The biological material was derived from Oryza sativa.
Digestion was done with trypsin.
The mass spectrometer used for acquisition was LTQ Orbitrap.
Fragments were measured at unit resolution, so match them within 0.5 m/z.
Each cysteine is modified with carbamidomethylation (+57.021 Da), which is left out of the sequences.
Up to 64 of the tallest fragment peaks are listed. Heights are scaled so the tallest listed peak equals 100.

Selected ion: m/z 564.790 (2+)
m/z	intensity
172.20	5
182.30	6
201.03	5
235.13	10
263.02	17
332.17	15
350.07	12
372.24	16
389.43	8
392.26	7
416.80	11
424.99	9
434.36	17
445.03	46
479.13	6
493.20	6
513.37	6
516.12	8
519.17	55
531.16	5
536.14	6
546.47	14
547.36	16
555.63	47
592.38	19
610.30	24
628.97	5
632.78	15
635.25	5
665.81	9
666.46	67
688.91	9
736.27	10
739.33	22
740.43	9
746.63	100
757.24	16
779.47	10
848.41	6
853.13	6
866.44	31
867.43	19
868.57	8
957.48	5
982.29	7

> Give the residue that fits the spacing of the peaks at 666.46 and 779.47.
The spacing comes out at 113.01. That corresponds to leucine or isoleucine (L/I), residue mass 113.08.

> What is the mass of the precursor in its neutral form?
Computed: 1127.565 Da. Method: (m/z − 1.00728) × 2.

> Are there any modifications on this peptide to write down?
No modification to report.

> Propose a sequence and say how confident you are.
DFSLFFPAGK
Reliability: 0.99

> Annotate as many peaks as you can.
[(666.46, "y6"), (519.17, "y5"), (555.63, "precursor-H2O++"), (445.03, "b4-H2O"), (866.44, "y8"), (610.30, "b5"), (739.33, "b6-H2O"), (867.43, "y8 isotope"), (592.38, "b5-H2O"), (263.02, "b2"), (757.24, "b6"), (372.24, "y4"), (332.17, "b3-H2O"), (350.07, "b3"), (779.47, "y7"), (235.13, "a2"), (740.43, "b6-H2O isotope"), (982.29, "b9"), (848.41, "y8-H2O")]

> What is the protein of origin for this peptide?
Os04g0459000 protein (Os04g0459000, A0A0P0WBD9), residues 390 to 399 (other genes whose proteins hold it: 3).

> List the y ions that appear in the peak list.
y4, y5, y6, y7 and y8.